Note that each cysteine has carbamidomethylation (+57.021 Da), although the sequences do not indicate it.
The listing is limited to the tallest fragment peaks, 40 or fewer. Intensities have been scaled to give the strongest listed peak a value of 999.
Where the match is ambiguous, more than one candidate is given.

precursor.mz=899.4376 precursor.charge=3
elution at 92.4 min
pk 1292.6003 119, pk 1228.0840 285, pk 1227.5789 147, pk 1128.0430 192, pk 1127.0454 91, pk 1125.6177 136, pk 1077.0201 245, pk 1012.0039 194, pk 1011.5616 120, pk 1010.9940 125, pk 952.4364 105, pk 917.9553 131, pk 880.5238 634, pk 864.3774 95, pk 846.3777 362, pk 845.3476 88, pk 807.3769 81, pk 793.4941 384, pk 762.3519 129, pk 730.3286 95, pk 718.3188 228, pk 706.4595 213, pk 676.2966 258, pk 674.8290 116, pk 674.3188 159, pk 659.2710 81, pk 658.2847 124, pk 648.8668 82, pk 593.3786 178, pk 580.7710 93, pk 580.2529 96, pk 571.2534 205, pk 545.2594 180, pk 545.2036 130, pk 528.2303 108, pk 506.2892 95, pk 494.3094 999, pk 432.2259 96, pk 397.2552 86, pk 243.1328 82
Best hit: IESNTMWNDYFGLNMSPLVSHIK
P(correct): 0.90
Formula: C121H182N30O36S2
Precursor error: +5.0 ppm
Intensity explained: 44%
Bond coverage: 10 of 22
Measured neutral mass: 2695.291 Da
Order not fixed by the main ion series: I1-E2, S3-N4, N8-L13, P17-S20, H21-K23
Annotated peaks: 243.1328 is b2; 397.2552 is y3; 432.2259 is int. FGLN; 506.2892 is y9 2+; 528.2303 is b5-NH3; 545.2594 is b5; 658.2847 is b6-H2O; 659.2710 is b6-NH3; 676.2966 is b6; 793.4941 is y7; 845.3476 is b7-NH3; 880.5238 is y8; 917.9553 is y16 2+; 1010.9940 is y17 2+; 1011.5616 is y9; 1125.6177 is y10; 1127.0454 is y19 2+; 1227.5789 is y21 2+; 1228.0840 is y21 2+ isotope

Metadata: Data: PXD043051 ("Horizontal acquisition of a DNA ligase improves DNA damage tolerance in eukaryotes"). organism=Adineta vaga. Recorded for this sample: material: whole animal soluble protein extract. The digest was prepared with trypsin. Acquired on timsTOF Pro.